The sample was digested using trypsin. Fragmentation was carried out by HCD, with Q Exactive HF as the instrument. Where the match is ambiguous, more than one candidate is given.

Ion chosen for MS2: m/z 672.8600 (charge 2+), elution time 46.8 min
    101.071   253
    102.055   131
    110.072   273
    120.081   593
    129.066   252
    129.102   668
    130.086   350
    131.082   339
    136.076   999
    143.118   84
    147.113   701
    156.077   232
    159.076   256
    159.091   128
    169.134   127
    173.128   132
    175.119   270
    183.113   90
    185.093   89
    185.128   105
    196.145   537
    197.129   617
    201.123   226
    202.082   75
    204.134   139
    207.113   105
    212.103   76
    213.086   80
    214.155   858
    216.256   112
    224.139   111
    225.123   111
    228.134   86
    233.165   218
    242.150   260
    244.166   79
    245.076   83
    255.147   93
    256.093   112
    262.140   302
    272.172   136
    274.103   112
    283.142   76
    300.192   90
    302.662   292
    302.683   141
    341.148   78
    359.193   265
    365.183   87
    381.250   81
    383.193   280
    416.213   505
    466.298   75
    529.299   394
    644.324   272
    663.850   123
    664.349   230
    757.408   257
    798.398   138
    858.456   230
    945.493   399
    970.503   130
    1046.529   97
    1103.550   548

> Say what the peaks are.
y1 147.113
y2 262.140
y3 359.193
y4 416.213
y5 529.299
y6 644.324
y7 757.408
y8 858.456
y9 945.493
y10 1046.529
y11 1103.550
b2 242.150
y1-H2O 129.102
y1-NH3 130.086
b2-H2O 224.139
b2-NH3 225.123
b4-NH3 383.193
b8-H2O 798.398
a1 101.071
a2 214.155
parent-H2O++ 663.850
int(GT-CO) 131.082
int(GT) 159.076
int(PD-CO) 185.093
int(PD) 213.086

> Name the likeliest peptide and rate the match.
QIGTSTLDLGPDK
Chance of being right: 0.90
Other possibilities: n/a